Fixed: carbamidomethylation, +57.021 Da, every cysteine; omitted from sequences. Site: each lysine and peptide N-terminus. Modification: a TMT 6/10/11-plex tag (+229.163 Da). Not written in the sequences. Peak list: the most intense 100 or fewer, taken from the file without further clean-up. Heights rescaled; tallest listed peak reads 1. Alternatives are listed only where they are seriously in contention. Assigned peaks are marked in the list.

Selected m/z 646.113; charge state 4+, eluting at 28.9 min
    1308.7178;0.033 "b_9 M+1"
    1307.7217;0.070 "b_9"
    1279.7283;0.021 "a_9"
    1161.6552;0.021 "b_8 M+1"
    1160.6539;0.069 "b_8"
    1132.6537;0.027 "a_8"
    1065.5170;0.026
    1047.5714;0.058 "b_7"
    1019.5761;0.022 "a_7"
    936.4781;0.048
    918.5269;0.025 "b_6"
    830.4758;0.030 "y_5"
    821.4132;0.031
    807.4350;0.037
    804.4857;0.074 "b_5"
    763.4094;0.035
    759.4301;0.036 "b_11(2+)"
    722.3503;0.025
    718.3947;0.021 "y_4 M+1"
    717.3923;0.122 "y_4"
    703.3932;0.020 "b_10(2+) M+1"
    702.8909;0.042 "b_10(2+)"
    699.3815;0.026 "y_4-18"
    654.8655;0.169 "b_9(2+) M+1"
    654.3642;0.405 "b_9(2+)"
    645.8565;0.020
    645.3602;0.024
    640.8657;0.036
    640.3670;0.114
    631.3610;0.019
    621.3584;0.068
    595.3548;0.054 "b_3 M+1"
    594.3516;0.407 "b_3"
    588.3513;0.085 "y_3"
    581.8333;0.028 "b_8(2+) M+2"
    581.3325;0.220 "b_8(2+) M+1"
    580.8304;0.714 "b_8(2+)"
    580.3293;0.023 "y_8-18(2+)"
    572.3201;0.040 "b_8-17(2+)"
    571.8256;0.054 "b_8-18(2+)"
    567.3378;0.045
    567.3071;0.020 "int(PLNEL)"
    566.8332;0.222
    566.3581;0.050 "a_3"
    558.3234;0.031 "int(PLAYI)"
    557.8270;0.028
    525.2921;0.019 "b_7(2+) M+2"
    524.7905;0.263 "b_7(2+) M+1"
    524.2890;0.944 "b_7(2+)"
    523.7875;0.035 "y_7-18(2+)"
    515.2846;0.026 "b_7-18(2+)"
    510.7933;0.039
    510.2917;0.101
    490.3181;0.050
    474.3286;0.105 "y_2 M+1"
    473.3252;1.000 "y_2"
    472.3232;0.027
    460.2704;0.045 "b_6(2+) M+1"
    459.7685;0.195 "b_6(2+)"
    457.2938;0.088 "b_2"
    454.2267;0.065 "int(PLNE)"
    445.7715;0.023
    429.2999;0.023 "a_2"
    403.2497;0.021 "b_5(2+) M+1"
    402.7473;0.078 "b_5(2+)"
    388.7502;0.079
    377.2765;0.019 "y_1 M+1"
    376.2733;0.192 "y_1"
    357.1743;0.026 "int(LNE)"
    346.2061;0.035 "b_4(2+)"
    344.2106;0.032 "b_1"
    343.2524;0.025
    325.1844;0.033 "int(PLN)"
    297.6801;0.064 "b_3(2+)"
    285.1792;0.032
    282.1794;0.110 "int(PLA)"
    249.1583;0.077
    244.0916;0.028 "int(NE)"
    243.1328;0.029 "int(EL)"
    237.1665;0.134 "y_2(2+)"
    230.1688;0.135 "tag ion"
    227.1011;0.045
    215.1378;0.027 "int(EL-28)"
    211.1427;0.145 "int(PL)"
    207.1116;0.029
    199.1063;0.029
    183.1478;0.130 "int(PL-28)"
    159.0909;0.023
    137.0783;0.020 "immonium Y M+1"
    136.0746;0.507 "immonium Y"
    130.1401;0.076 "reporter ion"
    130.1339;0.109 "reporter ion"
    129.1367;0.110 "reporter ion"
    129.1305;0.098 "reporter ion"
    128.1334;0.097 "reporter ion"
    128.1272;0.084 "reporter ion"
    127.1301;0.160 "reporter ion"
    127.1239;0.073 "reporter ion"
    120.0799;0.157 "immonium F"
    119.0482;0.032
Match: NLHPLNELFPLAYIEDPK
Probability correct: 99%
Lower-ranked matches: none
Modifications: only the fixed ones; Matched intensity: 86%; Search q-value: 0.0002; Precursor neutral mass: 2580.423 Da; Residues whose order the peaks leave open: A12-Y13

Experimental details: Enzyme used for proteolysis: trypsin. Fragmentation: HCD.